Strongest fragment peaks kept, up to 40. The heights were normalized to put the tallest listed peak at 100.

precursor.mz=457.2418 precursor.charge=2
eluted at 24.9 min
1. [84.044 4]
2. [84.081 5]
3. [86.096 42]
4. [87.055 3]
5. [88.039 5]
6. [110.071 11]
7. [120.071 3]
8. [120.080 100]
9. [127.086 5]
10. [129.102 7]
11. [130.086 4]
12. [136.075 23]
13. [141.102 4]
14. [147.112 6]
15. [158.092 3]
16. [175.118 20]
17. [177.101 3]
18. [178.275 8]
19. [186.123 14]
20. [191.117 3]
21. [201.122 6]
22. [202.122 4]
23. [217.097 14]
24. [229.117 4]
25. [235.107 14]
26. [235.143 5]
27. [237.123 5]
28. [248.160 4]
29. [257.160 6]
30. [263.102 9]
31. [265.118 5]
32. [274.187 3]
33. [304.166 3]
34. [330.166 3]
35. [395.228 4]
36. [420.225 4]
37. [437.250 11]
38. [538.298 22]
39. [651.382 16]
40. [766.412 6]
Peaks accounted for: y1 (175.118) | y2 (274.187) | y3 (437.250) | y4 (538.298) | y5 (651.382) | y6 (766.412) | b2 (263.102) | y1-NH3 (158.092) | y2-NH3 (257.160) | y3-NH3 (420.225) | a2 (235.107) | int. DI-CO (201.122) | int. DI (229.117) | int. TY-CO (237.123) | int. TY (265.118) | int. DIT (330.166) | imm. L/I (86.096) | imm. D (88.039) | imm. F (120.080) | imm. Y (136.075)
Sequence: FDITYVR (very high)
Chemical formula: C43H64N10O12 | Calculated mass: 912.4705 Da | Matched intensity: 73% | Bond coverage: 6 of 6 | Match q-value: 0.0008 | Source protein: Laminin subunit gamma-1 (LAMC1, P11047) | Protein positions: 143-149 | Species: Homo sapiens | Measured neutral mass: 912.469 Da | Cleavage: one end was not made by the enzyme

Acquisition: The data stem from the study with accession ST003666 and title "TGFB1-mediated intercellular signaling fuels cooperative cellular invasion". Biological source: Homo sapiens. The sample: material: conditioned medium; strain: follower subpopulation. The digest was prepared with trypsin. Acquisition: HCD on Thermo Orbitrap Fusion Lumos Tribrid.